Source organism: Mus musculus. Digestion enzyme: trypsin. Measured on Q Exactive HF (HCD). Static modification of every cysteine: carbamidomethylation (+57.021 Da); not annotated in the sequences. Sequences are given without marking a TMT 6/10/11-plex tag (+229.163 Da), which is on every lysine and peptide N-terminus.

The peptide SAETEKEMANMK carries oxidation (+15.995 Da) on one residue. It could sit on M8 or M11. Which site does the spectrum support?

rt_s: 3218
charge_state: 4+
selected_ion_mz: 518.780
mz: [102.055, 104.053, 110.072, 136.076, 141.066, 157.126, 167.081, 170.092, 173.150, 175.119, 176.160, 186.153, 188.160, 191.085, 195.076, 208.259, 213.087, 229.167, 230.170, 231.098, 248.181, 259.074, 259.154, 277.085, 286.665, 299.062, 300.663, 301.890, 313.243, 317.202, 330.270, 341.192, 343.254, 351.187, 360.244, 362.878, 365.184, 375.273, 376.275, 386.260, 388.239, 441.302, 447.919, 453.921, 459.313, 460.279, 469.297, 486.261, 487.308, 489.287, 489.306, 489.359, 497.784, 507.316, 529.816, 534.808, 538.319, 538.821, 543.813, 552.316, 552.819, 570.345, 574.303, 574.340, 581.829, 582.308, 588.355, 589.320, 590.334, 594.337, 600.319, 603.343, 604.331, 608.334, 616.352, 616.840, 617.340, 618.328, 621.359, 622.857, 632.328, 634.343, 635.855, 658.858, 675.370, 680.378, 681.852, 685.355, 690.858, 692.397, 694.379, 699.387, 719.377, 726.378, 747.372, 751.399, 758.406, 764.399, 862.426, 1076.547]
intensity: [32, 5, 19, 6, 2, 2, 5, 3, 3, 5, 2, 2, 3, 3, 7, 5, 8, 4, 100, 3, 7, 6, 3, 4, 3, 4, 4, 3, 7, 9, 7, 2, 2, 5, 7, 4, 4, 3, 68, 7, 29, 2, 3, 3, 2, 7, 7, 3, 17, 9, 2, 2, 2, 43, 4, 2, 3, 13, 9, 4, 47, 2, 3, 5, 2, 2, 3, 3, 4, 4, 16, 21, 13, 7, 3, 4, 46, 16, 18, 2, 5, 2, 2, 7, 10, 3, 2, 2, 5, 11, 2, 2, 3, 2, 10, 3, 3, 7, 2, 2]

Take y2 at 507.316, y3 at 621.359 and y4 at 692.397: this evidence fits M8 and not M11. The modified site is M8, giving SAETEKEM[Oxidation]ANMK.

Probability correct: 98%
Peak annotations: imm. E 102.06, imm. M 104.05, int ET-H2O 213.09, intact tag 230.17, int ET 231.10, int EM[Oxidation]-H2O 259.07, int EM[Oxidation] 277.09, b1 317.20, a2 360.24, y1 376.28, b2 388.24, int EK-CO 459.31, int EK-H2O 469.30, int EK 487.31, a3 489.29, y2-H2O 489.31, y2 507.32, b6-H2O++ 543.81, b6++ 552.82, int TEK-H2O 570.35, int TEK 588.36, a4 590.33, b4-H2O 600.32, y3-NH3 604.33, b7-H2O++ 608.33, int EKE 616.35, b7++ 617.34, b4 618.33, y3 621.36, int KEM[Oxidation] 634.34, y4-NH3 675.37, b8-H2O++ 681.85, b8++ 690.86, y4 692.40, y8-NH3++ 719.38, b9++ 726.38, b5 747.37